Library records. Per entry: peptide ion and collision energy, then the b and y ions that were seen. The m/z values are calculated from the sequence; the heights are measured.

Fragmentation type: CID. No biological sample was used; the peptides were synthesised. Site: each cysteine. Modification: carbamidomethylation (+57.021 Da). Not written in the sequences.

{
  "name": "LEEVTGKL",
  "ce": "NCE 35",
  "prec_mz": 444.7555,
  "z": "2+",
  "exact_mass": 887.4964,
  "data": [[132.102,30,"y1"],[243.134,545,"b2"],[260.197,45,"y2"],[317.218,151,"y3"],[372.177,227,"b3"],[379.208,76,"b7(2+)"],[388.213,30,"y7(2+)"],[418.266,303,"y4"],[471.245,121,"b4"],[517.334,258,"y5"],[572.293,76,"b5"],[629.314,61,"b6"],[646.377,1000,"y6"],[757.409,167,"b7"],[775.420,91,"y7"]]
}

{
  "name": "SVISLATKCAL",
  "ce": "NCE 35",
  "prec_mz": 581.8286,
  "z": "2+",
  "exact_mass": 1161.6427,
  "data": [[187.108,46,"b2"],[203.139,77,"y2"],[300.192,77,"b3"],[363.170,231,"y3"],[387.224,77,"b4"],[388.720,31,"y7(2+)"],[400.747,62,"b8(2+)"],[432.236,15,"y8(2+)"],[480.763,385,"b9(2+)"],[488.778,323,"y9(2+)"],[491.265,308,"y4"],[500.308,138,"b5"],[516.281,1000,"b10(2+)"],[538.313,77,"y10(2+)"],[571.345,215,"b6"],[592.312,338,"y5"],[663.349,539,"y6"],[672.393,215,"b7"],[776.433,123,"y7"],[800.488,231,"b8"],[863.466,169,"y8"],[960.518,323,"b9"],[976.550,123,"y9"],[1031.555,385,"b10"]]
}

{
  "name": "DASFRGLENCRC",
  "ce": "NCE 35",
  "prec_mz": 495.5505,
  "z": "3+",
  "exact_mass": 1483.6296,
  "data": [[179.048,20,"y1"],[187.071,110,"b2"],[274.103,30,"b3"],[305.115,50,"y4(2+)"],[335.150,30,"y2"],[369.637,30,"y5(2+)"],[374.193,30,"b7(2+)"],[421.172,20,"b4"],[426.179,10,"y6(2+)"],[438.714,60,"b8(2+)"],[454.689,20,"y7(2+)"],[532.740,50,"y8(2+)"],[606.274,170,"y9(2+)"],[609.223,130,"y4"],[649.790,1000,"y10(2+)"],[653.802,40,"b11(2+)"],[738.266,40,"y5"],[747.378,20,"b7"],[876.421,20,"b8"]]
}

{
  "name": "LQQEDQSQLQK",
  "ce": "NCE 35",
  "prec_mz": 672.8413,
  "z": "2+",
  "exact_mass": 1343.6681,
  "data": [[242.150,310,"b2"],[275.171,120,"y2"],[370.208,140,"b3"],[388.255,240,"y3"],[499.251,190,"b4"],[516.314,140,"y4"],[552.270,450,"y9(2+)"],[603.346,380,"y5"],[614.278,190,"b5"],[616.299,120,"y10(2+)"],[731.405,280,"y6"],[742.337,130,"b6"],[829.369,100,"b7"],[846.432,370,"y7"],[957.427,150,"b8"],[975.474,450,"y8"],[1070.511,140,"b9"],[1103.533,1000,"y9"],[1198.570,220,"b10"]]
}

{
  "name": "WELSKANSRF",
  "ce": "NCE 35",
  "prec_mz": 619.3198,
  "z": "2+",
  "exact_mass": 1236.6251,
  "data": [[297.653,24,"y5(2+)"],[316.129,447,"b2"],[322.187,94,"y2"],[322.674,35,"b5(2+)"],[358.192,59,"b6(2+)"],[361.701,129,"y6(2+)"],[405.217,141,"y7(2+)"],[409.219,141,"y3"],[429.213,177,"b3"],[458.730,35,"b8(2+)"],[461.759,824,"y8(2+)"],[516.245,94,"b4"],[523.262,459,"y4"],[526.280,306,"y9(2+)"],[536.780,894,"b9(2+)"],[594.299,1000,"y5"],[644.340,94,"b5"],[715.377,212,"b6"],[722.394,376,"y6"],[809.426,788,"y7"],[829.420,71,"b7"],[916.452,24,"b8"],[922.510,729,"y8"],[1051.553,47,"y9"],[1072.553,82,"b9"]]
}

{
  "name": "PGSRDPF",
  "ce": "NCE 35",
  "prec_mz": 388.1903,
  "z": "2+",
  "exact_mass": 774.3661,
  "data": [[155.081,30,"b2"],[166.086,70,"y1"],[242.114,20,"b3"],[257.124,70,"b5(2+)"],[263.139,1000,"y2"],[305.651,60,"b6(2+)"],[311.153,20,"y5(2+)"],[339.664,20,"y6(2+)"],[378.166,190,"y3"],[398.215,30,"b4"],[513.242,990,"b5"],[610.294,50,"b6"],[621.299,80,"y5"],[678.321,170,"y6"]]
}

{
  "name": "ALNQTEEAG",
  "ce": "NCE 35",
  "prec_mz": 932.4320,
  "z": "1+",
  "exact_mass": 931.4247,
  "data": [[427.230,20,"b4"],[506.209,20,"y5"],[528.278,60,"b5"],[634.268,20,"y6"],[657.320,130,"b6"],[748.311,60,"y7"],[786.363,360,"b7"],[857.400,1000,"b8"]]
}

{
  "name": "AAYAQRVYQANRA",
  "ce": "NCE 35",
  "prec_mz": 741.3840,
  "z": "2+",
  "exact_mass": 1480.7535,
  "data": [[306.145,30,"b3"],[360.199,30,"y3"],[377.182,20,"b4"],[431.236,30,"y4"],[505.241,10,"b5"],[553.297,20,"y9(2+)"],[559.295,70,"y5"],[588.815,30,"y10(2+)"],[618.810,30,"b11(2+)"],[661.342,90,"b6"],[670.347,50,"y11(2+)"],[696.860,180,"b12(2+)"],[705.865,1000,"y12(2+)"],[722.358,100,"y6"],[760.410,40,"b7"],[821.426,110,"y7"],[923.473,100,"b8"],[1051.532,70,"b9"],[1122.569,40,"b10"],[1236.612,30,"b11"]]
}

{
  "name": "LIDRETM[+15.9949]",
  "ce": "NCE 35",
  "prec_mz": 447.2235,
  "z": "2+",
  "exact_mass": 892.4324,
  "data": [[166.053,70,"y1"],[227.175,220,"b2"],[267.101,50,"y2"],[342.202,30,"b3"],[390.681,30,"y6(2+)"],[498.303,20,"b4"],[552.245,50,"y4"],[627.346,70,"b5"],[667.272,1000,"y5"],[728.394,170,"b6"],[780.356,60,"y6"]]
}

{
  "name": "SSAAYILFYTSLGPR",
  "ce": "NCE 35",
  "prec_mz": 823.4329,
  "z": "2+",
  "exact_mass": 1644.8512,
  "data": [[272.172,10,"y2"],[329.193,50,"y3"],[442.277,40,"y4"],[480.209,20,"b5"],[529.309,80,"y5"],[593.293,60,"b6"],[630.357,210,"y6"],[665.364,20,"y11(2+)"],[706.377,110,"b7"],[793.420,1000,"y7"],[853.445,460,"b8"],[940.489,270,"y8"],[1016.509,120,"b9"],[1053.573,130,"y9"],[1117.556,60,"b10"],[1166.657,50,"y10"],[1204.589,20,"b11"],[1317.672,50,"b12"],[1329.720,20,"y11"],[1374.694,30,"b13"]]
}

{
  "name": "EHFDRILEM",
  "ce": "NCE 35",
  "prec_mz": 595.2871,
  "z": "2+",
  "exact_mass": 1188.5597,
  "data": [[267.109,131,"b2"],[279.101,115,"y2"],[392.185,66,"y3"],[399.698,33,"b6(2+)"],[414.177,66,"b3"],[456.240,131,"b7(2+)"],[505.269,16,"y4"],[520.762,1000,"b8(2+)"],[529.204,33,"b4"],[530.766,180,"y8(2+)"],[661.370,98,"y5"],[685.305,33,"b5"],[776.397,197,"y6"],[798.389,82,"b6"],[911.473,279,"b7"],[923.466,524,"y7"],[1040.516,82,"b8"]]
}

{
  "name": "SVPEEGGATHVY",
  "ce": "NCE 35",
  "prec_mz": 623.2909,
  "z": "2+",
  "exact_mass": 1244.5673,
  "data": [[530.241,1000,"y10(2+)"],[532.754,20,"b11(2+)"],[704.336,10,"y7"],[1059.474,50,"y10"]]
}

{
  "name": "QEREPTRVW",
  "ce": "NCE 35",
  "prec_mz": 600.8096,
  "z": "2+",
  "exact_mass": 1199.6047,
  "data": [[205.097,71,"y1"],[258.108,12,"b2"],[304.166,59,"y2"],[320.656,24,"b5(2+)"],[329.687,12,"y5(2+)"],[371.180,12,"b6(2+)"],[414.210,118,"b3"],[449.230,859,"b7(2+)"],[460.267,82,"y3"],[472.259,1000,"y7(2+)"],[498.765,600,"b8(2+)"],[536.780,82,"y8(2+)"],[543.252,329,"b4"],[561.314,129,"y4"],[640.305,24,"b5"],[658.367,729,"y5"],[741.353,47,"b6"],[787.410,235,"y6"]]
}

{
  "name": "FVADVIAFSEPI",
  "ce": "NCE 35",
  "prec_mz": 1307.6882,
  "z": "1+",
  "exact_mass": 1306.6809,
  "data": [[445.229,20,"y4"],[532.277,20,"b5"],[645.361,30,"b6"],[663.335,20,"y6"],[716.398,70,"b7"],[863.466,320,"b8"],[950.498,110,"b9"],[990.514,20,"y9"],[1061.551,830,"y10"],[1079.541,1000,"b10"],[1176.594,100,"b11"]]
}